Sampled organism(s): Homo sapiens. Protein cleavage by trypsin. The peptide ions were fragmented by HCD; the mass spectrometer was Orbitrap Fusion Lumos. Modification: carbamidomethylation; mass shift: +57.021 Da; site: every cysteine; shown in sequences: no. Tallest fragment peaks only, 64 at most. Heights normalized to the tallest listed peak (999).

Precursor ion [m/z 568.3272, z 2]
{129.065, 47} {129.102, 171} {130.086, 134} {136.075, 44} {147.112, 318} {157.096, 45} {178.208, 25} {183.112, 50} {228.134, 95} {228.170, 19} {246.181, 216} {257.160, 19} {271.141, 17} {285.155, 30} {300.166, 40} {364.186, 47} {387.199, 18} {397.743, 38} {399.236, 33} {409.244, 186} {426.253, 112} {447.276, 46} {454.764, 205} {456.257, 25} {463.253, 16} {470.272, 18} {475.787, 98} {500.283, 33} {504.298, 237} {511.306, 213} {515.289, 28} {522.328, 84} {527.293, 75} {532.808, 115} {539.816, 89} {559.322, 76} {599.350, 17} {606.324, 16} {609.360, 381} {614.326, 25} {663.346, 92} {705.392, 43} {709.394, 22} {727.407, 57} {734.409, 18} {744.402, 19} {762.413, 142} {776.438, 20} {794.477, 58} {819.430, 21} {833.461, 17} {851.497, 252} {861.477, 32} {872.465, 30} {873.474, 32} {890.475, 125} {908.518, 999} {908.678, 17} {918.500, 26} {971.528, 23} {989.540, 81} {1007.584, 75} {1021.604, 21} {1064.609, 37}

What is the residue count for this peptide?
10 amino acid residues.

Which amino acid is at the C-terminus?
Lysine (K).

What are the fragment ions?
mz,ion
908.518,y_7
609.360,y_5
147.112,y_1
851.497,y_6
504.298,y_8++
246.181,y_2
454.764,y_7++
409.244,y_3
129.102,y_1-H2O
130.086,y_1-NH3
890.475,b_8
532.808,y_9++
426.253,y_6++
228.134,b_3
522.328,y_4
989.540,b_9
559.322,prec-H2O++
1007.584,y_8
527.293,b_5
727.407,b_7
129.065,b_2
364.186,internal-SLY
157.096,internal-GV
136.075,immonium Y
300.166,internal-GK[GG]
1064.609,y_9
399.236,internal-VGK[GG]
500.283,internal-GK[GG]SL
873.474,b_8-H2O 13C
285.155,b_4
872.465,b_8-H2O
456.257,internal-GVGK[GG]
614.326,b_6
971.528,b_9-H2O
709.394,b_7-H2O
228.170,y_2-H2O
257.160,a_4
387.199,internal-GK[GG]S
463.253,internal-SLYV
606.324,internal-K[GG]SLY

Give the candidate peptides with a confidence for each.
AGVGK[GG]SLYVK 0.99

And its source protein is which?
E3 ubiquitin-protein ligase RNF213 (RNF213, Q63HN8), residues 1994 to 2003.